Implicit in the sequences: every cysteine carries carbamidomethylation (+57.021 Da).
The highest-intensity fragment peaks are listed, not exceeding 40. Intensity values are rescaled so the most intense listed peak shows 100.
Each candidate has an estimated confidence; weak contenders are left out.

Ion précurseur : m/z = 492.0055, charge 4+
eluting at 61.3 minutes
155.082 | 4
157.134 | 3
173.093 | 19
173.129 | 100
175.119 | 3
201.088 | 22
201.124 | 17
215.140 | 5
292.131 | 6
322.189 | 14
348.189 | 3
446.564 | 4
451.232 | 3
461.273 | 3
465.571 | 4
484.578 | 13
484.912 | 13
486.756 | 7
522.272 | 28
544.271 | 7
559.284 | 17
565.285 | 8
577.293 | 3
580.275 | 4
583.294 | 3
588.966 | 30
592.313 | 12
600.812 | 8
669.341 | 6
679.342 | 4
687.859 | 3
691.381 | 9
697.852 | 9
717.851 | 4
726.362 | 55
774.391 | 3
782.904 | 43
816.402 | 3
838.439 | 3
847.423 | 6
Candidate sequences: {"SLAELGGHLDRHVEEFR": "99%"}
Elemental formula: C85H133N27O27 | Explained intensity: 85% | Bond coverage: 15 of 16 | Observed mass: 1963.993 Da | Residues the ladder does not order: S1-L2
Fragment assignments: a2 173.129; y12++ 726.362; y13++ 782.904; y15+++ 588.966; y13+++ 522.272; AE internal 201.088; AE-CO internal 173.093; b2 201.124; y2 322.189; y12+++ isotope 484.912; y12+++ 484.578; y11++ 697.852; y9++ 600.812; y14+++ 565.285; y7++ 486.756; y8++ 544.271; y10++ 669.341; y14++ 847.423; y4 580.275; y10+++ 446.564; y12-NH3++ 717.851; y5 679.342; y11+++ 465.571; y13-NH3++ 774.391; y1 175.119; y3 451.232; y6 816.402
Another precursor seems to contribute: SGFVMLSNK, charge 2, m/z 491.76; its peaks: b3 292.131; y3 348.189; y4 461.273; y5 592.313; y6 691.381

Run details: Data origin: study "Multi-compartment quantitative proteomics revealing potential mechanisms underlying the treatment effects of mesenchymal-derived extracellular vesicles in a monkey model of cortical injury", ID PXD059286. Source species: Macaca mulatta. Experimental condition: material: depleted plasma; health: cortical injury of primary motor cortex; time: 14 days after injury (before second infusion). Digest: trypsin. Recorded with HCD fragmentation (instrument: Orbitrap Fusion Lumos).